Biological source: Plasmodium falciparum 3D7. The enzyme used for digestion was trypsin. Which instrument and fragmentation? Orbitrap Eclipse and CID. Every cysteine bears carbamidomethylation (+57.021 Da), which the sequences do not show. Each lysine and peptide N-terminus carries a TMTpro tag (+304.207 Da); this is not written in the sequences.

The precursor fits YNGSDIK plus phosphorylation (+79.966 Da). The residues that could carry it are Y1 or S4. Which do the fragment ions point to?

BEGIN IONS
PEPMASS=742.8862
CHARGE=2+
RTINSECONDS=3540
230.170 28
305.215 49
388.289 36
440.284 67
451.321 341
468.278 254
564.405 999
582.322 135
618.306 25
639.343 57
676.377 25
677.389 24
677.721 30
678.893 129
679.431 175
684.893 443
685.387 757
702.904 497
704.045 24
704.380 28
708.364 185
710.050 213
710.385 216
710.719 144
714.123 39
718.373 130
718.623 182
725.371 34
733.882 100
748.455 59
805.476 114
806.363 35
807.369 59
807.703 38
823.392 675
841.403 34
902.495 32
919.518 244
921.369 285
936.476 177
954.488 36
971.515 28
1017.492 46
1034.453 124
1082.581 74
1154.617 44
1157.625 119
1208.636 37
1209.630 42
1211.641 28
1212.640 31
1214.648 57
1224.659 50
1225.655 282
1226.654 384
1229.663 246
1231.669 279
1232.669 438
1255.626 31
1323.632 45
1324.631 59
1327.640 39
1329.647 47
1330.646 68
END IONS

The peptide is YNGS(ph)DIK; the site is S4. S4 fits b1 at 468.278, b2 at 582.322 and b3 at 639.343; the alternative, Y1, fails to.

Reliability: firm
Assigned peaks:
305.215,tag ion
440.284,a1
451.321,y1
468.278,b1
564.405,y2
582.322,b2
639.343,b3
679.431,y3
708.364,b4-H3PO4
733.882,precursor-H2O++
748.455,y4-H3PO4
805.476,y5-H3PO4
823.392,b5-H3PO4
919.518,y6-H3PO4
921.369,b5
936.476,b6-H3PO4
1017.492,y6
1034.453,b6